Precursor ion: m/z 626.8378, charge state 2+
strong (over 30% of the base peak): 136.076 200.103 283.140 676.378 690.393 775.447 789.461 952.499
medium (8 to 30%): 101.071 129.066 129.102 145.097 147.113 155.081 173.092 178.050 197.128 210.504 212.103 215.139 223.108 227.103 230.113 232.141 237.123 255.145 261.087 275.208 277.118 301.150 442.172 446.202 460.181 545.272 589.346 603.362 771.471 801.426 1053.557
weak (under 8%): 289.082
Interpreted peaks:
y5	603.362
y6 +S	690.393
y7 +V	789.461
b2 +AG	129.066
b3 +A	200.103
b4 +T	301.150
b4-H2O	283.140
b5-H2O	446.202
b6-H2O	545.272
a2	101.071
int(GAT-H2O)	212.103
int(GAT)	230.113
Y immonium	136.076
Plausible peptides:
* AGATYVSPFLGR(me), 35%
Measured neutral mass: 1251.661 Da

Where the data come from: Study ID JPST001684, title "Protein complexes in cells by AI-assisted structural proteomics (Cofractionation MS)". The sample was sourced from Bacillus subtilis subsp. subtilis str. 168. Conditions of this sample: strain: 168. enzyme=trypsin. Instrument for these spectra: Q Exactive.